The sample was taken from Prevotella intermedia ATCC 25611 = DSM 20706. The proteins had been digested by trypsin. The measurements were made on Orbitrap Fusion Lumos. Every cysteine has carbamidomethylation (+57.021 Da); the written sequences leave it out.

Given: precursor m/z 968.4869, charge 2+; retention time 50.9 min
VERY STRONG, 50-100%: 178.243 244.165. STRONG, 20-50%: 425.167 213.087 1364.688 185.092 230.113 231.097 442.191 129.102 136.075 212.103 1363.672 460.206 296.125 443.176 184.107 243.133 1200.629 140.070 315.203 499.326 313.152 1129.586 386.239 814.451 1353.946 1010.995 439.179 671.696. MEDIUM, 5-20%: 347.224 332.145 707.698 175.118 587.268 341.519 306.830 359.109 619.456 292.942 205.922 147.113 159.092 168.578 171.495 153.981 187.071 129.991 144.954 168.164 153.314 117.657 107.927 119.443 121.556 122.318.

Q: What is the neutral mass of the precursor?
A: By the relation M = (m/z − 1.00728) × 2, M is 1934.959 Da.

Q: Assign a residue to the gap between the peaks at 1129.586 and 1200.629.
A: Gap: 71.043 | Match: alanine (A) | Residue mass: 71.037

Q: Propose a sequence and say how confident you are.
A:
1. QTTEIYADSLEWLAAPK - confident, 99%

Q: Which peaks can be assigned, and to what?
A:
m/z 147.11: y1
m/z 244.17: y2
m/z 315.20: y3
m/z 386.24: y4
m/z 499.33: y5
m/z 814.45: y7
m/z 1129.59: y10
m/z 1200.63: y11
m/z 1363.67: y12
m/z 230.11: b2
m/z 460.21: b4
m/z 129.10: y1-18
m/z 212.10: b2-18
m/z 213.09: b2-17
m/z 313.15: b3-18
m/z 442.19: b4-18
m/z 443.18: b4-17
m/z 332.15: internal-TTE
m/z 136.08: imm. Y
m/z 159.09: imm. W

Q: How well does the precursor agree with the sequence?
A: The calculated m/z is 968.4886, so the error is -1.7 ppm.

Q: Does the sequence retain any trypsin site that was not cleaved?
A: No missed cleavages.